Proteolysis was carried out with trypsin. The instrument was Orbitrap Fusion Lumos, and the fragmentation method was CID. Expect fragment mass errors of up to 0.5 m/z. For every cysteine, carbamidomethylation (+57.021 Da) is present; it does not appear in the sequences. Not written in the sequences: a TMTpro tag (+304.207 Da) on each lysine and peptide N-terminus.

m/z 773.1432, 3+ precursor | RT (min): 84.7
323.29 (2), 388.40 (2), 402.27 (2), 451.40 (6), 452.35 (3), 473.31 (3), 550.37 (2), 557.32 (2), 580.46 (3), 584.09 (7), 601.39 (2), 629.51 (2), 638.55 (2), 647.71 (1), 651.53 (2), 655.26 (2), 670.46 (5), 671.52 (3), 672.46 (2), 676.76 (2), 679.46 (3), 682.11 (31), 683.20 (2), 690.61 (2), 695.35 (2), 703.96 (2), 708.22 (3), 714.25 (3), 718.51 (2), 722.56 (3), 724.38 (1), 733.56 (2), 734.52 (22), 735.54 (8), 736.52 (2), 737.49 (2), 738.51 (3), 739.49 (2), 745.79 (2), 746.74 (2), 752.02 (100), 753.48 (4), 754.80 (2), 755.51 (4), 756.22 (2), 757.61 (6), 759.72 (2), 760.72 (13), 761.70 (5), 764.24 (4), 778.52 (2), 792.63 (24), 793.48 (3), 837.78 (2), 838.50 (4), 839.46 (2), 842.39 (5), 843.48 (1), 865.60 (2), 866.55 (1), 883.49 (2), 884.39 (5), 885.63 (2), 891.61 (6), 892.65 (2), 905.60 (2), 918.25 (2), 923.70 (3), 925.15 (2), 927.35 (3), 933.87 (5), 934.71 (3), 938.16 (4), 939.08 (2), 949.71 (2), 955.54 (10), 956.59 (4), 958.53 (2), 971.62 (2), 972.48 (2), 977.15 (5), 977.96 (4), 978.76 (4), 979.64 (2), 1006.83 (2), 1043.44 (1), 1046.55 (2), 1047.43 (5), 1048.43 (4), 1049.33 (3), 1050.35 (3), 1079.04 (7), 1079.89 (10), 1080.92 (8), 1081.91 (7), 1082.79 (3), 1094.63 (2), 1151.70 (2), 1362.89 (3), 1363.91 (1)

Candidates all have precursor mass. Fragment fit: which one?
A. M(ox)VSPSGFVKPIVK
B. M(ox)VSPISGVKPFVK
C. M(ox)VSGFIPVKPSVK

Candidate C, M(ox)VSGFIPVKPSVK. The b and y ions that match come to 8 for A, 7 for B and 16 for C.

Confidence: 0.99
Identified fragments: 682.11 = y7++, 792.63 = b9++, 734.52 = y4, 955.54 = b6, 735.54 = y4 13C, 451.40 = y1, 842.39 = b5, 956.59 = b6 13C, 738.51 = y8++, 1362.89 = y7, 1151.70 = b8, 695.35 = b4, 843.48 = b5 13C, 1363.91 = y7 13C